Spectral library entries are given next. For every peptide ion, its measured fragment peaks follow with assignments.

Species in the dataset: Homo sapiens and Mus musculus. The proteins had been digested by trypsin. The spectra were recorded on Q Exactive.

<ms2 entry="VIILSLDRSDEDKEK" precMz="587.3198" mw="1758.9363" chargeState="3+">
<mass>129.102 130.086 136.076 147.113 159.091 173.092 175.119 185.165 199.180 201.087 201.123 213.159 227.175 240.134 258.144 276.155 317.218 326.244 369.138 404.250 437.227 473.284 480.741 501.300 503.743 519.280 578.819 617.800 643.333 644.804 648.318 652.310 661.314 692.341 701.333 701.848 708.850 715.412 717.856 728.392 765.393 765.894 774.399 786.452 787.404 830.939 857.434 873.445 900.482 914.455 918.380 931.420 960.475 972.506 999.547 1027.540 1029.524 1031.465 1046.471 1144.548 1159.554 1272.640 1321.631 1401.687</mass>
<height>237 95 23 204 37 29 28 940 165 26 38 516 86 42 85 106 57 89 24 108 43 48 33 27 34 33 51 43 26 44 50 48 356 44 89 68 66 30 476 33 98 107 1000 28 23 112 58 50 46 117 35 30 61 26 65 73 27 38 41 98 24 52 25 23</height>
<annotation>"y1-H2O" "y1-NH3" "" "y1" "" "" "" "a2" "internal II-CO" "" "internal LS" "b2" "internal II" "" "y2-H2O" "y2" "" "b3" "" "y3" "" "" "" "" "y8++" "y4" "" "y10++" "" "" "y5" "y11-H2O++" "y11++" "" "" "" "y12-H2O++" "" "y12++" "" "y13-H2O++" "y13-H2O++ iso1" "y13++" "" "" "y14++" "" "" "" "" "" "" "" "" "" "" "" "" "" "" "" "" "y11" ""</annotation>
</ms2>
Certainty: 0.99

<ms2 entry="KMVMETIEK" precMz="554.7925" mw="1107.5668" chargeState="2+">
<mass>84.045 84.081 86.097 101.071 101.107 102.055 104.053 110.072 120.081 129.102 130.086 136.076 143.118 145.097 147.113 157.134 171.113 173.092 175.119 183.113 185.164 199.108 199.181 200.139 215.122 215.137 227.103 228.134 240.136 249.160 258.145 276.155 277.155 284.196 328.150 342.177 356.229 413.253 430.239 433.741 466.711 469.793 487.726 488.224 490.294 496.727 497.229 507.279 513.349 620.316 683.347 708.853 711.451 717.857 750.369 774.903 791.862 808.471 825.497 849.436 883.417 911.466 938.580 980.479</mass>
<height>107 579 1000 60 62 151 81 155 50 710 101 346 264 85 181 39 314 66 157 36 38 101 162 46 47 41 36 142 44 112 94 63 36 98 87 47 131 84 107 43 35 67 40 45 43 98 102 65 76 37 268 46 433 106 75 38 50 37 123 127 38 38 83 95</height>
<annotation>"immonium E-H2O" "immonium K-NH3" "immonium L/I" "" "a1" "immonium E" "immonium M" "" "" "y1-H2O" "y1-NH3" "" "" "" "y1" "" "" "" "" "" "" "" "" "" "" "" "" "" "" "" "y2-H2O" "y2" "" "" "" "" "" "" "" "" "" "" "" "" "" "" "" "" "" "" "" "" "" "" "y6" "" "" "" "" "y7" "" "" "" "y8"</annotation>
</ms2>
Certainty: 0.99